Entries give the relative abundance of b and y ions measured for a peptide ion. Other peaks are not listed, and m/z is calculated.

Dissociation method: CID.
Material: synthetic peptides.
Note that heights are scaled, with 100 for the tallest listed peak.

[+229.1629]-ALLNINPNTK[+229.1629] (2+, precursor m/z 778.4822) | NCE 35
301.207; 24% [b1]
376.276; 19% [y1]
414.291; 37% [b2]
477.323; 13% [y2]
515.298; 3% [y7++]
527.375; 35% [b3]
571.840; 2% [y8++]
591.366; 6% [y3]
628.382; 3% [y9++]
641.418; 62% [b4]
688.419; 100% [y4]
754.502; 59% [b5]
802.462; 61% [y5]
868.545; 66% [b6]
915.546; 29% [y6]
965.598; 4% [b7]
1029.589; 40% [y7]
1079.641; 6% [b8]
1142.673; 23% [y8]
1180.689; 6% [b9]
1255.757; 15% [y9]

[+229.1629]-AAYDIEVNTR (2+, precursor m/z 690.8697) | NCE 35
276.167; 1% [y2]
301.207; 8% [b1]
372.244; 10% [b2]
390.210; 2% [y3]
489.278; 45% [y4]
535.308; 7% [b3]
618.321; 3% [y5]
650.335; 96% [b4]
731.405; 100% [y6]
763.419; 13% [b5]
846.432; 12% [y7]
892.461; 59% [b6]
991.530; 22% [b7]
1009.495; 16% [y8]
1080.532; 24% [y9]
1105.573; 7% [b8]
1206.620; 6% [b9]

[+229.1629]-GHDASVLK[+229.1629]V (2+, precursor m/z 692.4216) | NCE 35
287.192; 5% [b1]
423.287; 1% [y6++]
424.251; 9% [b2]
475.344; 17% [y2]
539.278; 100% [b3]
549.329; 4% [y8++]
588.428; 20% [y3]
610.315; 11% [b4]
633.882; 75% [b8++]
687.497; 3% [y4]
697.347; 4% [b5]
774.529; 15% [y5]
796.415; 12% [b6]
845.566; 90% [y6]
909.499; 12% [b7]
960.593; 16% [y7]
1097.652; 6% [y8]

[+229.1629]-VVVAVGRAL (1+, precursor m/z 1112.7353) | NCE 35
329.239; 12% [b1]
359.240; 2% [y3]
416.262; 5% [y4]
428.307; 31% [b2]
515.330; 4% [y5]
527.375; 58% [b3]
586.367; 7% [y6]
598.413; 100% [b4]
685.436; 5% [y7]
697.481; 91% [b5]
754.502; 30% [b6]
784.504; 4% [y8]
910.604; 84% [b7]
981.641; 43% [b8]

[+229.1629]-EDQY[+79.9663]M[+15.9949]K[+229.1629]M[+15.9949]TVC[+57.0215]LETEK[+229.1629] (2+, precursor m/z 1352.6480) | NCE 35
376.276; 7% [y1]
474.240; 84% [b2]
505.318; 14% [y2]
602.298; 10% [b3]
604.823; 3% [y8++]
606.366; 64% [y3]
735.409; 23% [y4]
748.832; 3% [b7++]
845.328; 10% [b4]
848.493; 33% [y5]
856.970; 2% [y10++]
928.905; 13% [b10++]
930.488; 2% [y11++]
985.447; 15% [b11++]
992.363; 14% [b5]
1008.523; 95% [y6]
1052.003; 15% [y12++]
1100.493; 18% [b13++]
1107.592; 100% [y7]
1116.032; 22% [y13++]
1165.014; 63% [b14++]
1173.545; 44% [y14++]
1208.639; 45% [y8]
1496.657; 10% [b7]
1696.773; 16% [b9]
1712.933; 7% [y10]
1856.803; 3% [b10]
1969.887; 10% [b11]

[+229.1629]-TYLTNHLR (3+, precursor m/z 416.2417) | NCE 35
175.119; 15% [y1]
213.135; 23% [y3++]
270.156; 23% [y4++]
288.203; 38% [y2]
320.680; 31% [y5++]
331.218; 15% [b1]
425.262; 46% [y3]
480.261; 38% [b6++]
494.281; 100% [b2]
536.803; 15% [b7++]
539.305; 69% [y4]
607.365; 69% [b3]
640.353; 38% [y5]
708.413; 15% [b4]
822.456; 15% [b5]

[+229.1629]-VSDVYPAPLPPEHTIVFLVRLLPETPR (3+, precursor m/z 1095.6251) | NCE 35
329.239; 3% [b1]
373.219; 6% [y3]
416.271; 3% [b2]
491.296; 3% [y8++]
531.298; 43% [b3]
599.315; 6% [y5]
630.366; 29% [b4]
670.906; 1% [y11++]
712.399; 4% [y6]
720.440; 3% [y12++]
776.982; 3% [y13++]
793.429; 47% [b5]
816.435; 3% [b13++]
825.483; 6% [y7]
827.506; 3% [y14++]
866.959; 7% [b14++]
890.482; 9% [b6]
896.036; 15% [y15++]
923.501; 9% [b15++]
960.557; 16% [y16++]
961.519; 18% [b7]
973.035; 7% [b16++]
981.584; 6% [y8]
1009.083; 6% [y17++]
1046.569; 13% [b17++]
1057.610; 47% [y18++]
1058.572; 18% [b8]
1080.652; 7% [y9]
1103.111; 3% [b18++]
1114.152; 7% [y19++]
1152.646; 4% [b19++]
1162.678; 21% [y20++]
1171.656; 21% [b9]
1193.736; 4% [y10]
1198.197; 13% [y21++]
1230.696; 3% [b20++]
1246.723; 100% [y22++]
1268.709; 3% [b10]
1287.238; 6% [b21++]
1328.255; 66% [y23++]
1340.805; 3% [y11]
1343.780; 15% [b22++]
1377.789; 32% [y24++]
1392.307; 3% [b23++]
1435.302; 6% [y25++]
1439.873; 4% [y12]
1456.828; 28% [b24++]
1478.818; 32% [y26++]
1494.804; 3% [b12]
1507.352; 7% [b25++]
1552.957; 3% [y13]
1555.878; 9% [b26++]
1791.064; 1% [y15]

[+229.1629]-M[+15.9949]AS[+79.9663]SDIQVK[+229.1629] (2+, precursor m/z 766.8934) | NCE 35
376.276; 57% [y1]
377.206; 20% [b1]
416.260; 2% [y5++]
448.243; 8% [b2]
475.344; 17% [y2]
578.794; 1% [y8++]
603.403; 29% [y3]
615.241; 2% [b3]
702.273; 12% [b4]
716.487; 100% [y4]
817.300; 48% [b5]
831.514; 12% [y5]
918.546; 66% [y6]
930.384; 12% [b6]
1058.443; 31% [b7]
1085.544; 10% [y7]
1156.581; 10% [y8]
1157.511; 32% [b8]

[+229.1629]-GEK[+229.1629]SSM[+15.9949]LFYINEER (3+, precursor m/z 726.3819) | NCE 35
304.162; 50% [y2]
547.247; 25% [y4]
604.341; 25% [b7++]
677.876; 25% [b8++]
759.407; 25% [b9++]
815.949; 25% [b10++]
937.492; 100% [b12++]
970.463; 75% [y7]
1002.013; 25% [b13++]

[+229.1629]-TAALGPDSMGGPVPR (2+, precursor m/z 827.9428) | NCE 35
272.172; 4% [y2]
331.218; 16% [b1]
402.255; 27% [b2]
468.293; 3% [y4]
473.292; 59% [b3]
506.748; 1% [y10++]
525.314; 3% [y5]
582.336; 7% [y6]
586.376; 43% [b4]
643.398; 30% [b5]
662.838; 9% [y14++]
713.376; 6% [y7]
740.450; 12% [b6]
800.408; 100% [y8]
855.477; 53% [b7]
942.509; 5% [b8]
1012.488; 31% [y10]
1069.510; 74% [y11]
1073.550; 4% [b9]
1130.571; 4% [b10]
1182.594; 36% [y12]
1187.593; 10% [b11]
1253.631; 24% [y13]
1284.646; 2% [b12]
1324.668; 23% [y14]
1383.714; 15% [b13]
1480.767; 3% [b14]

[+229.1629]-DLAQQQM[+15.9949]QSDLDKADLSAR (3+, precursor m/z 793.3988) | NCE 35
345.197; 12% [b1]
380.719; 38% [y7++]
446.272; 100% [y4]
458.281; 25% [b2]
494.775; 25% [y9++]
529.318; 50% [b3]
561.299; 38% [y5]
595.804; 12% [y11++]
632.336; 50% [y6]
657.377; 62% [b4]
659.833; 12% [y12++]
733.351; 25% [y13++]
760.431; 62% [y7]
785.435; 25% [b5]
875.458; 38% [y8]
913.494; 50% [b6]
966.962; 100% [b15++]
988.542; 25% [y9]
1017.500; 12% [y18++]
1060.529; 12% [b7]
1103.569; 38% [y10]
1190.601; 38% [y11]

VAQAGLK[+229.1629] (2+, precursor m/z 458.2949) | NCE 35
171.113; 4% [b2]
299.171; 24% [b3]
370.208; 34% [b4]
373.242; 57% [y5++]
376.276; 100% [y1]
408.761; 13% [y6++]
427.230; 27% [b5]
489.360; 32% [y2]
540.314; 55% [b6]
546.381; 68% [y3]
617.418; 38% [y4]
745.477; 2% [y5]